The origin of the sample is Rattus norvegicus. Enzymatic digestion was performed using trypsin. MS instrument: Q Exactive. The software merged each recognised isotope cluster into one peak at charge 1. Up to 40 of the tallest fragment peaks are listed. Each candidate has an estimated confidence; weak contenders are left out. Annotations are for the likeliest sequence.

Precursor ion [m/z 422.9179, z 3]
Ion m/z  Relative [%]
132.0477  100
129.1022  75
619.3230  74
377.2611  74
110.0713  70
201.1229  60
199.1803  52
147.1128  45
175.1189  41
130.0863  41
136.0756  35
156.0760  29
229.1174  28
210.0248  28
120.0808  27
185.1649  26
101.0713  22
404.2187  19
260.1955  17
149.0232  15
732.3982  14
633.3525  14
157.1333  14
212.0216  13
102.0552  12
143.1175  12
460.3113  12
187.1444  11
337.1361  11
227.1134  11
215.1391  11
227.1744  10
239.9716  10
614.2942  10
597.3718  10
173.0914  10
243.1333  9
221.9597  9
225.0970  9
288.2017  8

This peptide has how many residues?
It has 11 residues.

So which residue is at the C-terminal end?
K (lysine).

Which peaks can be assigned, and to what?
imm E	102.0552
imm H	110.0713
y1-H2O	129.1022
y1-NH3	130.0863
y1	147.1128
y3++	187.1444
y2	260.1955
b7++	404.2187
y4	460.3113
y5	597.3718

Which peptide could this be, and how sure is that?
1. KDLEALHSLLK | firm, 99%

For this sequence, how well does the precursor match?
Theoretical m/z 422.9187; mass error -1.9 ppm.